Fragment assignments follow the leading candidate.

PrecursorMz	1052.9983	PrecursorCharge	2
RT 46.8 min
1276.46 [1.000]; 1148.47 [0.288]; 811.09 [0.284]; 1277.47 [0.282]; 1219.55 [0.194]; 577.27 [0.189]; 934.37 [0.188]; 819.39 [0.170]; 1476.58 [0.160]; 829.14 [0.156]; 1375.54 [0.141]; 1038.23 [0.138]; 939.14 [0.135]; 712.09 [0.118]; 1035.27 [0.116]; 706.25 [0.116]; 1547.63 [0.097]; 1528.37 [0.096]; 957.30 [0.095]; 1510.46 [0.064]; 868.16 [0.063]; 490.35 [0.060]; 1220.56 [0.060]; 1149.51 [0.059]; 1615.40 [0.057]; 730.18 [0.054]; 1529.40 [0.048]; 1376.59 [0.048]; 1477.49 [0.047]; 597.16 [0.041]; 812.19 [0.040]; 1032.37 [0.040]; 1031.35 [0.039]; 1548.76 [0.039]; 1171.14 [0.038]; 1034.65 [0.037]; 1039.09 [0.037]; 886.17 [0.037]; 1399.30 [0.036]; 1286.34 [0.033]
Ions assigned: 490.35: y4; 577.27: y5; 706.25: y6; 712.09: b7-H2O; 730.18: b7; 819.39: y7; 829.14: b8; 868.16: b9-H2O; 886.17: b9; 934.37: y8; 957.30: b10; 1031.35: y9-H2O; 1032.37: y9-NH3; 1148.47: y10; 1149.51: y10 iso1; 1219.55: y11; 1220.56: y11 iso1; 1276.46: y12; 1277.47: y12 iso1; 1286.34: b13; 1375.54: y13; 1376.59: y13 iso1; 1476.58: y14; 1477.49: y14 iso1; 1510.46: b15-H2O; 1547.63: y15; 1548.76: y15 iso1
Suggested sequence: VDDVEATVGAVDDLESSLDR [0.99]
Calculated mass: 2103.9808 Da | Intensity explained: 78% | Cleavages seen: 11 of 19 | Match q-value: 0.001 | From protein: Probable coiled coil protein (VNG_0849C, Q9HR60) | Protein positions: 371-390 | Stretches of unproven order: V1-E5, V11-D12, S17-R20

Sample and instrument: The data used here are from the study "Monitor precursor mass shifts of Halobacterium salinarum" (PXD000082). Species listed for the study: Halobacterium salinarum and Homo sapiens. The study monitors systematic precursor mass shifts in high-resolution LC-MS/MS proteomics data, using tryptic digests of Halobacterium salinarum NRC-1 lysates, including a gas vesicle-depleted lysate, and human lung adenocarcinoma cell line lysates. This run is a gas vesicle-depleted lysate of H. salinarum NRC-1. Sample details: strain: NRC-1; material: gas vesicle-depleted cell lysate; medium: complex Halobacterium medium with trace metals (CM+). enzyme=trypsin. How were the spectra acquired? On LTQ Orbitrap, using CID. Fragment tolerance: 0.5 m/z.